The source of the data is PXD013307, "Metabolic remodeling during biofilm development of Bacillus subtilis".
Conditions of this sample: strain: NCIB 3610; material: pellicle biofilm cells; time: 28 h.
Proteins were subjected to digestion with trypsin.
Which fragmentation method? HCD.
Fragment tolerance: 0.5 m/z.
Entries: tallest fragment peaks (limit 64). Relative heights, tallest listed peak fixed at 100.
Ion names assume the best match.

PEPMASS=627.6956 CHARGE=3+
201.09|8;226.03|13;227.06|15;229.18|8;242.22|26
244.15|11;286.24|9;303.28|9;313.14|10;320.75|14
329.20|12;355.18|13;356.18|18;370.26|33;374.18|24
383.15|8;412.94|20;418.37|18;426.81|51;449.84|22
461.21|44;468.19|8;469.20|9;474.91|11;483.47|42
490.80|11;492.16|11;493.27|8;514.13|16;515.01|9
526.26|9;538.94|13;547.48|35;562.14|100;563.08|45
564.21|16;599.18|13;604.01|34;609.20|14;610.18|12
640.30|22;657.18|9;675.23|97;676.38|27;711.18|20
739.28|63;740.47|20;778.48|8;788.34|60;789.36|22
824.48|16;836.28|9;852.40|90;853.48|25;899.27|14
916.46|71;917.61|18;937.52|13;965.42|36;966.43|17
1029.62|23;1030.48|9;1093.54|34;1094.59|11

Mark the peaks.
* 562.14 = y(5)
* 675.23 = y(6)
* 852.40 = b(8)
* 916.46 = y(8)
* 739.28 = b(7)
* 788.34 = y(7)
* 426.81 = b(8)^2
* 563.08 = y(5) iso1
* 461.21 = y(4)
* 483.47 = b(9)^2
* 965.42 = b(9)
* 547.48 = b(10)^2
* 604.01 = b(11)^2
* 1093.54 = b(10)
* 370.26 = b(7)^2
* 676.38 = y(6) iso1
* 853.48 = b(8) iso1
* 374.18 = y(3)
* 1029.62 = y(9)
* 640.30 = b(6)
* 789.36 = y(7) iso1
* 740.47 = b(7) iso1
* 917.61 = y(8) iso1
* 356.18 = y(3)-H2O
* 966.43 = b(9) iso1
* 227.06 = b(2)-NH3
* 320.75 = b(6)^2
* 226.03 = b(2)-H2O
* 244.15 = b(2)
* 1094.59 = b(10) iso1
* 313.14 = a(3)
* 1030.48 = y(9) iso1
* 526.26 = b(5)
* 469.20 = b(4)

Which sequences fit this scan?
SRPQGNVLIQLLTSAQR - almost certain